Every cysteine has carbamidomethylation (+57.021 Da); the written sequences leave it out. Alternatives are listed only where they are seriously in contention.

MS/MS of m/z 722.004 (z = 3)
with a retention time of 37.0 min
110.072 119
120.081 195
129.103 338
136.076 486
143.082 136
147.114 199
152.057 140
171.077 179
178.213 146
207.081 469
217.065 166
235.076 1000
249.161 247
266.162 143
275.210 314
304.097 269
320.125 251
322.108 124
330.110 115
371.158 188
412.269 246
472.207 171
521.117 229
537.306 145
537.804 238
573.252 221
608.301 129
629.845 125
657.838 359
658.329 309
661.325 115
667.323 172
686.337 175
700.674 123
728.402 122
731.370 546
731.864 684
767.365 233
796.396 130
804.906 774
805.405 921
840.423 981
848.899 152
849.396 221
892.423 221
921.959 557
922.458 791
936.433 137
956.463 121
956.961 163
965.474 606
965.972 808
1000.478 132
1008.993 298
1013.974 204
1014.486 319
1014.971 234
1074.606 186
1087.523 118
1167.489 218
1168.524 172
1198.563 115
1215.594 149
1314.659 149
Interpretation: M(ox)SSYAFFVQTCREEHKK 99%
Molecular formula: C94H142N26O29S2 | Bond coverage: 11 of 16 | Neutral mass: 2162.990 Da | Order not fixed by the main ion series: Q9-E14
Fragment ions: 110.072 (H immonium) | 120.081 (F immonium) | 129.103 (y1-H2O) | 136.076 (Y immonium) | 147.114 (y1) | 171.077 (b2-CH4SO) | 207.081 (a2) | 217.065 (b2-H2O) | 235.076 (b2) | 266.162 (int HK) | 275.210 (y2) | 304.097 (b3-H2O) | 322.108 (b3) | 412.269 (y3) | 608.301 (y9++) | 657.838 (y10++) | 700.674 (parent-CH4SO+++) | 731.370 (y11++) | 796.396 (y12-NH3++) | 804.906 (y12++) | 805.405 (y12++ isotope) | 840.423 (y13++) | 921.959 (y14++) | 922.458 (y14++ isotope) | 956.463 (y15-H2O++) | 956.961 (y15-NH3++) | 965.474 (y15++) | 965.972 (y15++ isotope) | 1000.478 (y16-NH3++) | 1008.993 (y16++) | 1198.563 (y9-NH3) | 1215.594 (y9) | 1314.659 (y10)

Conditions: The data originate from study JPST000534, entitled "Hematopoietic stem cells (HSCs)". Organism(s): Mus musculus. The study separates dormant and active mouse hematopoietic stem cells using a G0 marker and examines how basal cytoplasmic calcium regulates dormancy. Proteomic runs of hematopoietic stem cells were acquired. Sample conditions: material: hematopoietic stem cells. The digest was prepared with trypsin. MS/MS acquired on Orbitrap Fusion Lumos.